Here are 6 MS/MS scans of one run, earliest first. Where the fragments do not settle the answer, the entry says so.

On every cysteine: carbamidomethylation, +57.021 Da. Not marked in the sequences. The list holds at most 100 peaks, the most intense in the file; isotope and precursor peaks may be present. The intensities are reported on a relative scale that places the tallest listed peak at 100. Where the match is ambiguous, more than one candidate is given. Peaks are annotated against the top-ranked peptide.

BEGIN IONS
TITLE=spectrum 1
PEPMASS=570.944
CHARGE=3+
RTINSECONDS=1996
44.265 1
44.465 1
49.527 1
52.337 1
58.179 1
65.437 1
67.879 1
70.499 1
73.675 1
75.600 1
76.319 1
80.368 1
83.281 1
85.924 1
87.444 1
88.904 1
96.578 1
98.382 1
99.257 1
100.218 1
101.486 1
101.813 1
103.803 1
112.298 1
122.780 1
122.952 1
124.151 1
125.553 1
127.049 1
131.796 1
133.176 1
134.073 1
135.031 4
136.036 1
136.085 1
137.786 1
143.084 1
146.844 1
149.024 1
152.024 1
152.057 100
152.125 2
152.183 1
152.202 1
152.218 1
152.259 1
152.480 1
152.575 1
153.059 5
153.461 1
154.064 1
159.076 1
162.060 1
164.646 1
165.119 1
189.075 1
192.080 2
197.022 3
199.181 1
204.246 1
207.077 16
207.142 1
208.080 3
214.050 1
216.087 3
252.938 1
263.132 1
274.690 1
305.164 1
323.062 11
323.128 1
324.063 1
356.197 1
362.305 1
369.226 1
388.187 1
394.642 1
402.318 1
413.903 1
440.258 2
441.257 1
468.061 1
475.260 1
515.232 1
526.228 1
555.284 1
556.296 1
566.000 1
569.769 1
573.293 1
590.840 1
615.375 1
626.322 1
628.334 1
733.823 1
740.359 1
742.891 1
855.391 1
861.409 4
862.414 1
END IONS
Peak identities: 199.181 is a2 | 369.226 is y3 | 440.258 is y4 | 555.284 is y5 | 626.322 is y6 | 733.823 is y13-H2O^2 | 740.359 is y7 | 855.391 is y8
Sequences that fit:
#1 LIEKENEDNADAPPR 60%
#2 something unlisted 40%

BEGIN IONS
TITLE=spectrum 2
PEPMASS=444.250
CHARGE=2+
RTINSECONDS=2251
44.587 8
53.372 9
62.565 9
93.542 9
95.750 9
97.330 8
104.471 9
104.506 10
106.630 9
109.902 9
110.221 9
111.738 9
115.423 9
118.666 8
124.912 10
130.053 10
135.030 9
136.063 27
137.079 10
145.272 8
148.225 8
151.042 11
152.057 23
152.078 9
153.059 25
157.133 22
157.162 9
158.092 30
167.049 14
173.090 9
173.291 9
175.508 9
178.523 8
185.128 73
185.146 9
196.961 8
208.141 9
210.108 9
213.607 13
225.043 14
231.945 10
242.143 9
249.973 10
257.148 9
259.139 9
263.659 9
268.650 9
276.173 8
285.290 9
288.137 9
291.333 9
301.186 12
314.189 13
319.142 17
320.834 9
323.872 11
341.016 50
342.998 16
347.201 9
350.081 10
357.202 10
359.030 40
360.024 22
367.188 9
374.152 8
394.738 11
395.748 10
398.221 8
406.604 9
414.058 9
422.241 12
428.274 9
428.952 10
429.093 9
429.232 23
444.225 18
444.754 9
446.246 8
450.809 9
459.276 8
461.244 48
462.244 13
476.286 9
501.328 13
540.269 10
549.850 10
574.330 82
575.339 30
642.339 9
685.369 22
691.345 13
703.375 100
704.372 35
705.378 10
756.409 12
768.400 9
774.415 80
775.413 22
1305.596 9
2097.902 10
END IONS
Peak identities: 157.133 is a2 | 158.092 is y1-NH3 | 185.128 is b2 | 259.139 is y2-NH3 | 347.201 is y3 | 461.244 is y4 | 462.244 is y4 13C | 574.330 is y5 | 575.339 is y5 13C | 685.369 is y6-H2O | 703.375 is y6 | 704.372 is y6 13C | 705.378 is y6 13C2 | 756.409 is y7-H2O | 774.415 is y7 | 775.413 is y7 13C
Sequences that fit:
#1 LAELNATR 95%

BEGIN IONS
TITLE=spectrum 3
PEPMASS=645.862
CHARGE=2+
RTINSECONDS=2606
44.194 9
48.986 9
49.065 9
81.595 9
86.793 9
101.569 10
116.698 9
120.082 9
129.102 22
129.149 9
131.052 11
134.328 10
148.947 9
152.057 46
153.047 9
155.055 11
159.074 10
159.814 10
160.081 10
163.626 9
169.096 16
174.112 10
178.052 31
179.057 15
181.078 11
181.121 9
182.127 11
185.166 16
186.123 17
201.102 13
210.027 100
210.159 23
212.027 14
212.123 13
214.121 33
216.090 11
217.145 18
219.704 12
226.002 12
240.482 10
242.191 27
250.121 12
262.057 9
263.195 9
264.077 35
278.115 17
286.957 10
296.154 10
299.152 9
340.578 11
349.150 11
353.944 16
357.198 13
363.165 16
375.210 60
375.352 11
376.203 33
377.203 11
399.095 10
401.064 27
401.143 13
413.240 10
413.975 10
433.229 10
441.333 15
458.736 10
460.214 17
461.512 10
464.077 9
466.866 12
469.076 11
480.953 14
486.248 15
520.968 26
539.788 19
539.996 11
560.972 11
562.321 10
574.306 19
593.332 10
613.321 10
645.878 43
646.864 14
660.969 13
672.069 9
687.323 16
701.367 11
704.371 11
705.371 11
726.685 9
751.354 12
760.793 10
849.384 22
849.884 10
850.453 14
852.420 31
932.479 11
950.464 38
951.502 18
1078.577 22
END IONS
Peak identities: 129.102 is y1-H2O | 185.166 is a2 | 357.198 is y3-H2O | 375.210 is y3 | 486.248 is y4-NH3 | 539.788 is y9^2 | 574.306 is y5 | 950.464 is y8 | 1078.577 is y9
Sequences that fit:
#1 VLKVNYAQPMK 35%
#2 something unlisted 65%

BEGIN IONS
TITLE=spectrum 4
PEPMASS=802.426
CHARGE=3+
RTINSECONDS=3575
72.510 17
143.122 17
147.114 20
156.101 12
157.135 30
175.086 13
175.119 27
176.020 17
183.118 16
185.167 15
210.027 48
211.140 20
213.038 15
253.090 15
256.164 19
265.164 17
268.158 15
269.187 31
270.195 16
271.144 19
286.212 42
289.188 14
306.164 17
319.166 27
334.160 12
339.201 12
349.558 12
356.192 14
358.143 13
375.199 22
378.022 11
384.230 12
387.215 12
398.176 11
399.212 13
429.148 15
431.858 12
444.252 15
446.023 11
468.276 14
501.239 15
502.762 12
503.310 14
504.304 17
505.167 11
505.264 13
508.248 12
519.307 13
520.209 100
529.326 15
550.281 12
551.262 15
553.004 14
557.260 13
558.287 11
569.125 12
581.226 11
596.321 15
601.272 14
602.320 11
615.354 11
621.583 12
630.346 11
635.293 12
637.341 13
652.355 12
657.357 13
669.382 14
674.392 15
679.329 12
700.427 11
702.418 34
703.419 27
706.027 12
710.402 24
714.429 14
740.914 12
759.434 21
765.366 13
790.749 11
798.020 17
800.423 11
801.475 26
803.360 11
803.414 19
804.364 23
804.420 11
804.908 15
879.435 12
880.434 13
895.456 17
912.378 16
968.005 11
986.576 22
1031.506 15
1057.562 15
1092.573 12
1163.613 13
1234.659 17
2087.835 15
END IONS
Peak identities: 147.114 is y1 | 256.164 is b3 | 289.188 is y3 | 503.310 is y5 | 657.357 is y14^2 | 702.418 is y7 | 703.419 is y7 13C | 879.435 is b19-NH3^2 | 986.576 is y10 | 1092.573 is b11 | 1163.613 is b12 | 1234.659 is b13
Sequences that fit:
#1 AALEAATVHDLAAANGQVAQLTAAK 75%
#2 something unlisted 25%

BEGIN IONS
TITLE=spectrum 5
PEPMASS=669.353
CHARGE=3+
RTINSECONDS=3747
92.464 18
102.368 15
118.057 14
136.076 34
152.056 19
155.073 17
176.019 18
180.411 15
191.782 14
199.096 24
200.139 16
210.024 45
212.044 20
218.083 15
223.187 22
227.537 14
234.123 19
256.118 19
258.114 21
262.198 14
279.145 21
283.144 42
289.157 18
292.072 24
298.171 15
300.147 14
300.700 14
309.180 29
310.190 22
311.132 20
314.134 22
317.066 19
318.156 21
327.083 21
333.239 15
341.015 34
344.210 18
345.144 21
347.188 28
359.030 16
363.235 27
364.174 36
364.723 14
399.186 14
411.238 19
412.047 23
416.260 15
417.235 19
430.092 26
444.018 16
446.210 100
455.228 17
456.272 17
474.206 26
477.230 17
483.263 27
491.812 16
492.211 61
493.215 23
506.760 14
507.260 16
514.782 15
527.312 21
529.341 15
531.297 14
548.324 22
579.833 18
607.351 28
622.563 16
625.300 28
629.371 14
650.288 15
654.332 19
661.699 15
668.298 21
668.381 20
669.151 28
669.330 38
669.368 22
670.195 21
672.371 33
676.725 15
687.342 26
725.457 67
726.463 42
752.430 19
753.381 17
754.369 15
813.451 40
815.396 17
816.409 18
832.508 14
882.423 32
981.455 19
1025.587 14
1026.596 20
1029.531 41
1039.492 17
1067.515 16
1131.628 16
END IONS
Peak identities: 363.235 is y7^2 | 416.260 is y4 | 456.272 is y8^2 | 529.341 is y5 | 625.300 is b7 | 725.457 is y7 | 726.463 is y7 13C | 981.455 is b11 | 1025.587 is y10
Sequences that fit:
#1 GRPAAGDAGEVGGWPVLLGAR 80%
#2 something unlisted 20%

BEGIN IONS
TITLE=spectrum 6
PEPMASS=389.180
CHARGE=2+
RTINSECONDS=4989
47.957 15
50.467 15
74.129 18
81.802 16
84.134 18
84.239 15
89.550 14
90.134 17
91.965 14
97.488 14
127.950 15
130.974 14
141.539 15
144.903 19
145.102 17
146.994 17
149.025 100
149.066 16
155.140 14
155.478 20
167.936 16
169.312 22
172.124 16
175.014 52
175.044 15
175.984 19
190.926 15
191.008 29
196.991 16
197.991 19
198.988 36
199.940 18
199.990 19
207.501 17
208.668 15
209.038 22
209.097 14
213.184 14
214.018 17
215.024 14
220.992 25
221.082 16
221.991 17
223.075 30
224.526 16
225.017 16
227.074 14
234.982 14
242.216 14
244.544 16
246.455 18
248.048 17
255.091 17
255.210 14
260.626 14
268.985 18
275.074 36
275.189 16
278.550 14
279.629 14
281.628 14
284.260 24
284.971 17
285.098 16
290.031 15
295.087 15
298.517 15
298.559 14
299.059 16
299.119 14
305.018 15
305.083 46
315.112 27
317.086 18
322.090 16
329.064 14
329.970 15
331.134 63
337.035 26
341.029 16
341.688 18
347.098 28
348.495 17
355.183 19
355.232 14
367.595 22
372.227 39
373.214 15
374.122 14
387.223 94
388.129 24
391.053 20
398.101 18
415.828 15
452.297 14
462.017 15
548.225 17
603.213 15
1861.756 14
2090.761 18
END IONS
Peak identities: nothing assigned
Sequences that fit: no peptide assigned

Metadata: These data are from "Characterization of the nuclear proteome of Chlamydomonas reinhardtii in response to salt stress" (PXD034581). The sample originates from Chlamydomonas reinhardtii. The study examines how the green alga Chlamydomonas reinhardtii adapts to moderate salt stress, which raises neutral lipid content without slowing growth. Exponential-phase cultures were given 0.1 M NaCl or plain TAP medium for 24 hours, and the nuclear proteome was compared in three biological replicates per condition. Sample conditions: strain: CC-503 cw92 mt+; material: cells; extract: nuclear proteins; medium: TAP medium; time: 24 h. The proteins had been digested by trypsin. These spectra were measured on maXis.